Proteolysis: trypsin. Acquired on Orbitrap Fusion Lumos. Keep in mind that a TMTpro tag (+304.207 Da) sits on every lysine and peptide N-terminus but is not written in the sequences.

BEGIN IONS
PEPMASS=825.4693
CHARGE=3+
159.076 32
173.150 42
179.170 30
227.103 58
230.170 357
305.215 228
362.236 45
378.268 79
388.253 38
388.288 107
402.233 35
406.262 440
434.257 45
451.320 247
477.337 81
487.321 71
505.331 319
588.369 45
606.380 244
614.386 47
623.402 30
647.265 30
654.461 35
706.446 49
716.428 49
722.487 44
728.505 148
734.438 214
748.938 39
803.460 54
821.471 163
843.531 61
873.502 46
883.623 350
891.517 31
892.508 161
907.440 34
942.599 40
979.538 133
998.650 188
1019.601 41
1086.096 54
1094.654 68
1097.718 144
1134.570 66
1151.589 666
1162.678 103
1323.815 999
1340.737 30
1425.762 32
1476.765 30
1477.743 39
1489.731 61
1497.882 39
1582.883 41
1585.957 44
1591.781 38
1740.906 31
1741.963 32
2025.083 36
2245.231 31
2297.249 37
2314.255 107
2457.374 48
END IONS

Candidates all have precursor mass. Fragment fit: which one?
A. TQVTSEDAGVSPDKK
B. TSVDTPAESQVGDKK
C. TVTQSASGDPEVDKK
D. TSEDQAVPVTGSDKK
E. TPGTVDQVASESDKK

C = TVTQSASGDPEVDKK.

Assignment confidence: near certain, 99%
Matched peaks:
159.076,internal-SA
227.103,internal-PE
305.215,intact tag
378.268,a(1)
406.262,b(1)
451.320,y(1)
477.337,a(2)
487.321,b(2)-H2O
505.331,b(2)
588.369,b(3)-H2O
606.380,b(3)
706.446,a(4)
716.428,b(4)-H2O
734.438,b(4)
803.460,b(5)-H2O
821.471,b(5)
873.502,internal-PEVDK
883.623,y(2)
892.508,b(6)
979.538,b(7)
998.650,y(3)
1097.718,y(4)
1134.570,b(9)-NH3
1151.589,b(9)
1323.815,y(6)
1476.765,b(12)
1582.883,y(9)
1591.781,b(13)